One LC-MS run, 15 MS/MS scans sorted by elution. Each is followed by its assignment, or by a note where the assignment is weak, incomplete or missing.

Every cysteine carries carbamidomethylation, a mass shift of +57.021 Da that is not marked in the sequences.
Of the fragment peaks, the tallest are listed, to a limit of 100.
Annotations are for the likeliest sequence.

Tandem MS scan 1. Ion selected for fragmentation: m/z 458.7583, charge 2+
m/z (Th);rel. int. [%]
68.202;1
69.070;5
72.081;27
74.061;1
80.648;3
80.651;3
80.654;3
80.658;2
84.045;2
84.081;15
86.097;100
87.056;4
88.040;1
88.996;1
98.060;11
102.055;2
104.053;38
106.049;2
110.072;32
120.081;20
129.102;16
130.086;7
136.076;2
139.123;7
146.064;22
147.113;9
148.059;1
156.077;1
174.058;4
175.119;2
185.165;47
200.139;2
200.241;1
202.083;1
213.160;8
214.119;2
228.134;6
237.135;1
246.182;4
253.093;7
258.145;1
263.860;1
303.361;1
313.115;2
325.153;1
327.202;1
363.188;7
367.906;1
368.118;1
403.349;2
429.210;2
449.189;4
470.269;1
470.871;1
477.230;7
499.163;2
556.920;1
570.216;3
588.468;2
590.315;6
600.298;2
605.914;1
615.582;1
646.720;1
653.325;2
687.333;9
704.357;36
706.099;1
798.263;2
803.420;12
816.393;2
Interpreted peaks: y1 (147.113); y3 (363.188); y4 (477.230); y5 (590.315); y6 (704.357); y7 (803.420); b2 (213.160); b3 (327.202); y1-H2O (129.102); y1-NH3 (130.086); y2-H2O (258.145); y6-NH3 (687.333); a2 (185.165); int. NL-CO (200.139); int. NS (202.083); int. VN (214.119); int. NL (228.134); int. NLNS (429.210); immonium V (72.081); immonium E-H2O (84.045); immonium K-NH3 (84.081); immonium L/I (86.097); immonium N (87.056); immonium E (102.055)
Suggested sequence: IVNLNSEK 99%
Molecular formula: C39H69N11O14; From protein: CSP domain-containing protein (G4LYZ0); Species: Schistosoma mansoni

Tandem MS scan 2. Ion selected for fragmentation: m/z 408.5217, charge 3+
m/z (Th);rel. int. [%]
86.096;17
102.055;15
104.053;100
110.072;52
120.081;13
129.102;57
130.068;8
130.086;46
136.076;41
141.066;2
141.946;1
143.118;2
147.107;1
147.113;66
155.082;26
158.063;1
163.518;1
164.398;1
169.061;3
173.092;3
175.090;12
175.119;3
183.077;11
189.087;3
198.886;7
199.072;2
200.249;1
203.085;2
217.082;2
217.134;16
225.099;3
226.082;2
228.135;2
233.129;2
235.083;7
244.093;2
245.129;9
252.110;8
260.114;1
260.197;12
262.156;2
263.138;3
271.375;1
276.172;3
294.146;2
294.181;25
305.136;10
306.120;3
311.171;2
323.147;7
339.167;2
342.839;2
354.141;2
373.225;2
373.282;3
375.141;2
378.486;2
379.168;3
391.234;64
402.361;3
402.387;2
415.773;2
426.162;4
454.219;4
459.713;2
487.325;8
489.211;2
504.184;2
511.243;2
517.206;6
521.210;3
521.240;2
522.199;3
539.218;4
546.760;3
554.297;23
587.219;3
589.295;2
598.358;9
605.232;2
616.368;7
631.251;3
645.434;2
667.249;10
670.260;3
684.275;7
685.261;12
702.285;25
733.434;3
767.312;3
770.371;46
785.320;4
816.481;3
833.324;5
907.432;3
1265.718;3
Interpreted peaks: y1 (147.113); y2 (294.181); y3 (391.234); y4 (554.297); y6 (770.371); y7 (907.432); y7^2 (454.219); y8^2 (511.243); y9^2 (546.760); b2 (203.085); b6 (670.260); b7 (833.324); y1-H2O (129.102); y1-NH3 (130.086); y2-H2O (276.172); y3-H2O (373.225); a2 (175.090); int. SE-CO (189.087); int. SE-H2O (199.072); int. SE (217.082); int. PF-CO (217.134); int. HS (225.099); int. PF (245.129); int. NH (252.110); int. ANH (323.147); int. HSE (354.141); int. HSEY (517.206); immonium E (102.055); immonium M (104.053); immonium H (110.072); immonium F (120.081); immonium Y (136.076)
Suggested sequence: MANHSEYPFK 99%
Molecular formula: C55H78N14O16S; From protein: Aldo-keto reductase, putative (G4LXS0); Species: Schistosoma mansoni

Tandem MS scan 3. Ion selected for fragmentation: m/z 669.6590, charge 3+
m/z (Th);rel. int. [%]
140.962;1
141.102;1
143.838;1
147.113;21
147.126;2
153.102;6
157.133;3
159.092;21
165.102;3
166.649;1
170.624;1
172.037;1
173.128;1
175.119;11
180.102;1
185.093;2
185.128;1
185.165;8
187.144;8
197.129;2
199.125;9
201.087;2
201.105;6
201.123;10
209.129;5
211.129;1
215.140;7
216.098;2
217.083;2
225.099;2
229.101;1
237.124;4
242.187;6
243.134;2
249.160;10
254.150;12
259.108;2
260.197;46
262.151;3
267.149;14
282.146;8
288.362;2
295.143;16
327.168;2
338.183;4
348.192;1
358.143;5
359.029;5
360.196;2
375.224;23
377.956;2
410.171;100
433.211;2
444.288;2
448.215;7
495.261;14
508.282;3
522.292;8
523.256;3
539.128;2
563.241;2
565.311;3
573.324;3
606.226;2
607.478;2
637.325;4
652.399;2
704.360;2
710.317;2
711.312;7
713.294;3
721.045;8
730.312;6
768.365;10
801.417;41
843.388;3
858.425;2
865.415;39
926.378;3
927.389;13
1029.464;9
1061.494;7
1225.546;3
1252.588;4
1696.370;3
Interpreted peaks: y1 (147.113); y2 (260.197); y4 (508.282); y5 (637.325); y6 (768.365); y7 (865.415); y7^2 (433.211); b2 (201.087); b8 (843.388); b9 (1029.464); y2-H2O (242.187); y5-CH4SO (573.324); y6-CH4SO (704.360); y7-CH4SO (801.417); b3-H2O (282.146); b6-H2O^2 (327.168); int. PME (358.143); int. PMETM[+15.9949] (606.226); immonium W (159.092)
Suggested sequence: EAVKENDGWIPMETM[+15.9949]IK 98%
Molecular formula: C87H139N21O29S2; From protein: Lupus la ribonucleoprotein, putative (C4QIH2); Species: Schistosoma mansoni

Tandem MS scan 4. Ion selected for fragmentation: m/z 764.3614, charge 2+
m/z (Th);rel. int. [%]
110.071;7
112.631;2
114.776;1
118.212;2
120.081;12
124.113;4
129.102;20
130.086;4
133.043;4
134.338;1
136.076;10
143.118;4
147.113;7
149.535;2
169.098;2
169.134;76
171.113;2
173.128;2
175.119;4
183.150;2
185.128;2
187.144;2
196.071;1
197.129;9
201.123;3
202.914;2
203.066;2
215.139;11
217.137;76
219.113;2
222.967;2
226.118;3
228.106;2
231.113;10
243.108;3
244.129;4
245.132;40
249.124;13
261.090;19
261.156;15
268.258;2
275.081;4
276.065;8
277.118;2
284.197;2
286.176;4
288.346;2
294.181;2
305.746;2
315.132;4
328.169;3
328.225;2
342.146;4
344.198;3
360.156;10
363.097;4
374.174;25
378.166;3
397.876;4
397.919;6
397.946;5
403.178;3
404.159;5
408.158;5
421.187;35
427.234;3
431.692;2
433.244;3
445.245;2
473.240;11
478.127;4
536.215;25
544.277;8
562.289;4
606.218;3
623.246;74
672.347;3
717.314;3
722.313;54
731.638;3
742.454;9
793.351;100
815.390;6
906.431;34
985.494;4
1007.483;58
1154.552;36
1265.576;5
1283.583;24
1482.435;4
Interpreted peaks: y1 (147.113); y2 (261.156); y3 (421.187); y4 (536.215); y5 (623.246); y6 (722.313); y7 (793.351); y8 (906.431); y9 (1007.483); y10 (1154.552); y11 (1283.583); b2 (245.132); b3 (374.174); y1-H2O (129.102); y1-NH3 (130.086); y2-NH3 (244.129); y3-H2O (403.178); y3-NH3 (404.159); y5-NH3 (606.218); y11-H2O (1265.576); a2 (217.137); int. AV-CO (143.118); int. AV (171.113); int. LA (185.128); int. TL-CO (187.144); int. TL-H2O (197.129); int. SD (203.066); int. TL (215.139); int. FT-H2O (231.113); int. FT (249.124); int. ME (261.090); int. CN (275.081); int. DC (276.065); int. EF (277.118); int. LAV (284.197); int. TLA (286.176); int. EFT-H2O (360.156); int. SDC (363.097); int. EFT (378.166); int. MEF (408.158); int. FTLA (433.244); immonium F (120.081); immonium C(cam) (133.043)
Suggested sequence: LMEFTLAVSDCNK 99%
Molecular formula: C65H106N16O22S2; From protein: Stress-induced-phosphoprotein 1 (G4VPU9); Species: Schistosoma mansoni

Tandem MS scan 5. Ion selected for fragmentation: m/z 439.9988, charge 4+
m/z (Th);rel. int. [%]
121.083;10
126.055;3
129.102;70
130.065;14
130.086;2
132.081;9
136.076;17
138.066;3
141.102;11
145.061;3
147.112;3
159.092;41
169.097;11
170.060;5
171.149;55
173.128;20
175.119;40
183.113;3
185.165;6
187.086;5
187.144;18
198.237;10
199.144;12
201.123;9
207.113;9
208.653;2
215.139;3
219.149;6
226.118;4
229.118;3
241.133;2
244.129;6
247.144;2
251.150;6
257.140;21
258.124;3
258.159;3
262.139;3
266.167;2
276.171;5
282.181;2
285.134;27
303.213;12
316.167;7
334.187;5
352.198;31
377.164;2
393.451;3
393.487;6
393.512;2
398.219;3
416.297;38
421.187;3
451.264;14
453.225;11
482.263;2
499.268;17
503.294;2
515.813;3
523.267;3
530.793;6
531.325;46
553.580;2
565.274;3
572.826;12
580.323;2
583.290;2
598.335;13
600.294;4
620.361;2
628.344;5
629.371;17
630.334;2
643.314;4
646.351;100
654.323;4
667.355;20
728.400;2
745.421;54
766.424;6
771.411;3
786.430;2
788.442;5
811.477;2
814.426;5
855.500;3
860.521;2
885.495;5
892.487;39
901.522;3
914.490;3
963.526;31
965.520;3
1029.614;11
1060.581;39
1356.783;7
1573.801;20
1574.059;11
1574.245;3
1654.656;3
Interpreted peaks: y1 (175.119); y2 (303.213); y3 (416.297); y3^2 (208.653); y4 (531.325); y4^2 (266.167); y5 (646.351); y6 (745.421); y7 (892.487); y8 (963.526); y8^2 (482.263); y9 (1060.581); y9^2 (530.793); b2 (199.144); y5-H2O (628.344); y6-NH3 (728.400); y13-NH3^2 (771.411); b3-H2O (282.181); a2 (171.149); int. PA-CO (141.102); int. PA (169.097); int. VT-CO (173.128); int. VT-H2O (183.113); int. TI-CO (187.144); int. VT (201.123); int. TI (215.139); int. FV-CO (219.149); int. DL (229.118); int. FV (247.144); int. IH (251.150); int. HF-CO (257.140); int. HF (285.134); int. FPA (316.167); int. TIH-H2O (334.187); int. TIH (352.198); int. IHF (398.219); int. VTIH (451.264); int. HFPA (453.225); int. TIHF (499.268)
Suggested sequence: VVTIHFPAFVDDLKR 99%
Molecular formula: C83H129N21O21

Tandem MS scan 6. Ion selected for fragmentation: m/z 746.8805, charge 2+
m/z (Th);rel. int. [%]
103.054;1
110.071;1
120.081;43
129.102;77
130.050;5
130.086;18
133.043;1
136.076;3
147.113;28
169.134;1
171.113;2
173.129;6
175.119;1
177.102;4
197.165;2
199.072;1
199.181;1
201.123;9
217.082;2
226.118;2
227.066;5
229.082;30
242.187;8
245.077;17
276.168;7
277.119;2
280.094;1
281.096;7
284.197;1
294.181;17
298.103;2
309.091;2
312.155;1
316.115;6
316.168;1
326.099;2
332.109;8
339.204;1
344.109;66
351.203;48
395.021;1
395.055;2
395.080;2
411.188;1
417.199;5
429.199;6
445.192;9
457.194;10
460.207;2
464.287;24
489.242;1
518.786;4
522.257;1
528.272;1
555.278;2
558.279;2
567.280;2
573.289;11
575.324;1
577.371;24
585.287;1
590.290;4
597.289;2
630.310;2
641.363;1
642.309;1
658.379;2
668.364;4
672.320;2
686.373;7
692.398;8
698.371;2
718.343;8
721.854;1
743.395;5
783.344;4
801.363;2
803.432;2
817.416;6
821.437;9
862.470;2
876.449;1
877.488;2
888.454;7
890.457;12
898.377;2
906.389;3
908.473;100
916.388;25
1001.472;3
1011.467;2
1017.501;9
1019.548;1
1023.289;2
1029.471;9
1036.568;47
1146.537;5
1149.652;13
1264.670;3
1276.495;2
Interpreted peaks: y1 (147.113); y2 (294.181); y3 (351.203); y4 (464.287); y5 (577.371); y6 (692.398); y7 (821.437); y8 (908.473); y9 (1036.568); y9^2 (518.786); y10 (1149.652); y10^2 (575.324); y11 (1264.670); b2 (229.082); b3 (344.109); b4 (457.194); b5 (585.287); b6 (672.320); b7 (801.363); b8 (916.388); b9 (1029.471); y1-H2O (129.102); y1-NH3 (130.086); y7-H2O (803.432); y8-H2O (890.457); y9-NH3 (1019.548); b3-H2O (326.099); b5-H2O (567.280); b7-H2O (783.344); b8-H2O (898.377); b9-H2O (1011.467); a3 (316.115); a4 (429.199); a9 (1001.472); int. LG (171.113); int. SE-H2O (199.072); int. SE (217.082); int. ED-H2O (227.066); int. LK (242.187); int. ED (245.077); int. ILG (284.197); int. SED (332.109); int. SEDI (445.192); int. KSED (460.207); immonium F (120.081)
Suggested sequence: [+42.0106]-GEDLKSEDILGFK 99%
Molecular formula: C66H105N15O24

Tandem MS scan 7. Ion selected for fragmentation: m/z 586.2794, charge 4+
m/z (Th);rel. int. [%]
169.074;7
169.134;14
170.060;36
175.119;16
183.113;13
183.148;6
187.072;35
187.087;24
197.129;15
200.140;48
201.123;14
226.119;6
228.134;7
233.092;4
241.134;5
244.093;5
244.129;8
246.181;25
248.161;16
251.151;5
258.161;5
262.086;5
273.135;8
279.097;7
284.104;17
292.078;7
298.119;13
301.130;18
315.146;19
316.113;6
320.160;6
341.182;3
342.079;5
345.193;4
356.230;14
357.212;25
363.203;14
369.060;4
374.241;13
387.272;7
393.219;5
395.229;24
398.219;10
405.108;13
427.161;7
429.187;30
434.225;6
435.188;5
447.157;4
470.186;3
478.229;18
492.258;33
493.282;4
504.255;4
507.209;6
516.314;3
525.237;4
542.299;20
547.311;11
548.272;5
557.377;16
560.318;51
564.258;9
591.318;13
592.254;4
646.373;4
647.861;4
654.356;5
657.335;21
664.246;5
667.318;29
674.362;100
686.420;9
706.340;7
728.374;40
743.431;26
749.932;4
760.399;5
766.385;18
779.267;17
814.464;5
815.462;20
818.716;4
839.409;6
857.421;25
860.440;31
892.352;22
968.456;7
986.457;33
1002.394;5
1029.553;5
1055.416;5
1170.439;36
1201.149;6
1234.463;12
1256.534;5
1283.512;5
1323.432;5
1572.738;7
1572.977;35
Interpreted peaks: y2 (246.181); y3 (374.241); y4 (560.318); y5 (674.362); y6 (860.440); b2 (200.140); b3 (363.203); b4 (478.229); b5 (591.318); b6 (706.340); y3-H2O (356.230); y3-NH3 (357.212); y5-NH3 (657.335); b2-NH3 (183.113); b3-H2O (345.193); int. CED (405.108); int. NWQ (429.187); int. YDID (507.209)
Suggested sequence: AKYDIDKMCEDLWNWQVK 99%
Molecular formula: C105H156N26O31S2; From protein: UDP-glucose 4-epimerase (G4VEM1); Species: Schistosoma mansoni
Apparently also in the isolation window: DAEEWFFTK, 2+, precursor 586.76. Ions: b2 (187.072); y2 (248.161); b3 (316.113); y3 (395.229); y4 (542.299); y5 (728.374); y6 (857.421); y7 (986.457)

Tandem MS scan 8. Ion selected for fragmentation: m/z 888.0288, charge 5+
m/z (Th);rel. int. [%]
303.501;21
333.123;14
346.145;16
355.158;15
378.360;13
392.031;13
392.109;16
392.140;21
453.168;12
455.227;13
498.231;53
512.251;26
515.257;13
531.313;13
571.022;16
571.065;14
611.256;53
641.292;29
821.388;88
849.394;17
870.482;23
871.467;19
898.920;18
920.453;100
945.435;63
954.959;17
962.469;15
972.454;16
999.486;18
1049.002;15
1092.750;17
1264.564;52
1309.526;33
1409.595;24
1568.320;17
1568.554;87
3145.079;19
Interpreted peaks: y8 (945.435); b6 (611.256); b8 (821.388); b9 (920.453); b7-NH3^2 (346.145); int. SNM (333.123)
Suggested sequence: SQHGSNPLVLDQNLSNMAQQWADHLLQQSHLSNSGYVYR 60%

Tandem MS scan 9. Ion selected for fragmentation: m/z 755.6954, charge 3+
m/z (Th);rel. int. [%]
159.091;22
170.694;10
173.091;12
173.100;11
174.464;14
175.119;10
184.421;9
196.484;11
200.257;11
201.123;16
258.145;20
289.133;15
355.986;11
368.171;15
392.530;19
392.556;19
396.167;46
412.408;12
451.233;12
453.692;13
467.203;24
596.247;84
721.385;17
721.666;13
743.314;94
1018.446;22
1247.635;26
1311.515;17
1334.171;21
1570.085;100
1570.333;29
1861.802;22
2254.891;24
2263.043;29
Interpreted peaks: y6 (721.385); y10 (1247.635); b3 (396.167); b4 (467.203); b5 (596.247); b6 (743.314); b8 (1018.446); y2-NH3 (258.145); a3 (368.171); immonium W (159.091)
Suggested sequence: [-17.0265]-QFHAEFFQPDKWADLFQK 90%
Molecular formula: C110H145N25O28; From protein: alpha-L-fucosidase (A0A3Q0KP50); Species: Schistosoma mansoni

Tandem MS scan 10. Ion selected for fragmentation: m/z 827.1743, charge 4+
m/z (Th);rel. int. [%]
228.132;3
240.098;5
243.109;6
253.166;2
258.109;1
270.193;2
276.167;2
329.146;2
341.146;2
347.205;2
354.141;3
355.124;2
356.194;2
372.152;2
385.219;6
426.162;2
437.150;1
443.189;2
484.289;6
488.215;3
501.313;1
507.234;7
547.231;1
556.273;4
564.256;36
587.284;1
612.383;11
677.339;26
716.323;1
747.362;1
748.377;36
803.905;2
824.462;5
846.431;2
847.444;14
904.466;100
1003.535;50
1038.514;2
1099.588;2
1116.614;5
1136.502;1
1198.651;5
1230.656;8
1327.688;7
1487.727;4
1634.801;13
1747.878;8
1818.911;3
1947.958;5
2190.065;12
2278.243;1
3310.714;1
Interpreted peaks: y2 (276.167); y3 (347.205); y4 (507.234); y5 (564.256); y6 (677.339); y7 (748.377); y8 (847.444); y9 (904.466); y10 (1003.535); y11 (1116.614); y12 (1230.656); b2 (270.193); b3 (385.219); b4 (484.289); b5 (612.383); b7 (824.462); b9 (1099.588); b10 (1198.651); b11 (1327.688); b12 (1487.727); b13 (1634.801); b14 (1747.878); b15 (1818.911); b16 (1947.958); b17^2 (1038.514); b18 (2190.065); y5-NH3 (547.231); b2-NH3 (253.166); int. EQ-H2O (240.098); int. QN (243.109); int. EQ (258.109); int. AEQ (329.146); int. PDQ (341.146); int. EQN-H2O (354.141); int. QNL (356.194); int. EQN (372.152); int. ECF (437.150); int. AEQN (443.189); int. PDQF (488.215); int. PDQFV (587.284); int. PDQFVE (716.323)
Suggested sequence: LRDVKPDQFVECFIAEQNLVGVAIGCATR 99%
Molecular formula: C144H233N41O44S2

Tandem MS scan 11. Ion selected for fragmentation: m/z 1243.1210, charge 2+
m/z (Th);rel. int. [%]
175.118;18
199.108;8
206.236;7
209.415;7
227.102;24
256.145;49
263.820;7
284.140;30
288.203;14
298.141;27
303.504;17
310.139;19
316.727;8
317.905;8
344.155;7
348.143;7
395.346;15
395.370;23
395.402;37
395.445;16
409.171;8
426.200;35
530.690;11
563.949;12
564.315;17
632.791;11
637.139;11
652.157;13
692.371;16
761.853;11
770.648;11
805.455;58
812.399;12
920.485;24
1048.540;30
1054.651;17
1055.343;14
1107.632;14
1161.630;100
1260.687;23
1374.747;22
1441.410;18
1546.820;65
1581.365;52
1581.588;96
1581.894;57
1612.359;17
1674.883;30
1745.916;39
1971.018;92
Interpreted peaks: y1 (175.118); y2 (288.203); y4 (564.315); y5 (692.371); y6 (805.455); y7 (920.485); y8 (1048.540); y9 (1161.630); y10 (1260.687); y11 (1374.747); y13 (1546.820); y14 (1674.883); y15 (1745.916); b3-H2O (310.139); int. PEA (298.141); int. PEAQ (426.200)
Suggested sequence: ETPWPEAQATNVLQDIQFEIR 99%
Molecular formula: C111H169N29O36

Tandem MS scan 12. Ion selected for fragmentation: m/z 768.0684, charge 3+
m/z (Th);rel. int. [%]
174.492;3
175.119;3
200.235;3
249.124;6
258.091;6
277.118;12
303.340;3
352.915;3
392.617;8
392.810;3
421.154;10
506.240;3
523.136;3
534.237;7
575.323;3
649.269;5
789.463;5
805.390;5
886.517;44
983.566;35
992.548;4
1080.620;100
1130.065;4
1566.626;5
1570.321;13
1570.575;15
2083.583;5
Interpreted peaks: y1 (175.119); y6 (789.463); y7 (886.517); y8 (983.566); y9 (1080.620); b2 (277.118); a2 (249.124); int. PC (258.091); int. PCY (421.154); int. LPCY (534.237); int. PCYID (649.269)
Suggested sequence: FELPCYIDALPPPTIIWTR 90%
Molecular formula: C110H164N24O28S; From protein: Serine/threonine kinase (A0A3Q0KQ72); Species: Schistosoma mansoni

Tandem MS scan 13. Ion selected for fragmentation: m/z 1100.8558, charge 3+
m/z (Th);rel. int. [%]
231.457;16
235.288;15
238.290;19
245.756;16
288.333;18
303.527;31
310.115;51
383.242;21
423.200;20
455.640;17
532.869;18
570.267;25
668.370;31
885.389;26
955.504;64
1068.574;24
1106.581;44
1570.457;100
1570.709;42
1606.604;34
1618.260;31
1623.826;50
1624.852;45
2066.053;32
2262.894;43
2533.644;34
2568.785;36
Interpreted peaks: y3 (383.242); y6 (668.370); y8 (955.504); y9 (1068.574); y14 (1623.826); b3 (310.115); b4 (423.200); b5 (570.267); b7 (885.389)
Suggested sequence: DGHIFWEGLEDQYSPDTEIITWLGDHVK 90%
Molecular formula: C151H214N36O48

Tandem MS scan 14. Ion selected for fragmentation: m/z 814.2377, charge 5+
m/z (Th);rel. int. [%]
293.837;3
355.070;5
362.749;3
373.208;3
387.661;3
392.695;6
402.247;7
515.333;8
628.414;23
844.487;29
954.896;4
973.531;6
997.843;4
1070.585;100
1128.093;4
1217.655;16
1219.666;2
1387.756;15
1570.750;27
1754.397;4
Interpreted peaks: y3 (402.247); y4 (515.333); y5 (628.414); y7 (844.487); y8 (973.531); y9 (1070.585); y10 (1217.655); y12 (1387.756)
Suggested sequence: NPSSDRFVLSKGHAAPILYAAWAQVGLFPESELLNLR 60%

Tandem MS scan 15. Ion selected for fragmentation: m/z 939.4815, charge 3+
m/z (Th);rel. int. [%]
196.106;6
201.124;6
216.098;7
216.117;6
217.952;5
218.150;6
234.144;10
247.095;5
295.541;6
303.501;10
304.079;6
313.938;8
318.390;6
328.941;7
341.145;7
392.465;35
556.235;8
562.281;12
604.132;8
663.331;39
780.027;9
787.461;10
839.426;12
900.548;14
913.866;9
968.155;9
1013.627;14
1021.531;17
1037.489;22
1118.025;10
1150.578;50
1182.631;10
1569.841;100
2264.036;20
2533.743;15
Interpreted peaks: y2 (234.144); y5 (562.281); y6 (663.331); y9 (1037.489); y10 (1150.578); b3 (341.145); b5 (556.235); b8 (839.426); b10-H2O (1021.531)
Suggested sequence: NPENTIGLLSLANTEVLCTLTNDVSK 90%
Molecular formula: C119H202N32O44S; From protein: 26S proteasome non-ATPase regulatory subunit 4 (O17453); Species: Schistosoma mansoni

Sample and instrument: Sample organism: Schistosoma mansoni. The sample: material: esophageal fragment; time: adult, 45 days after mouse infection. The sample was digested using trypsin.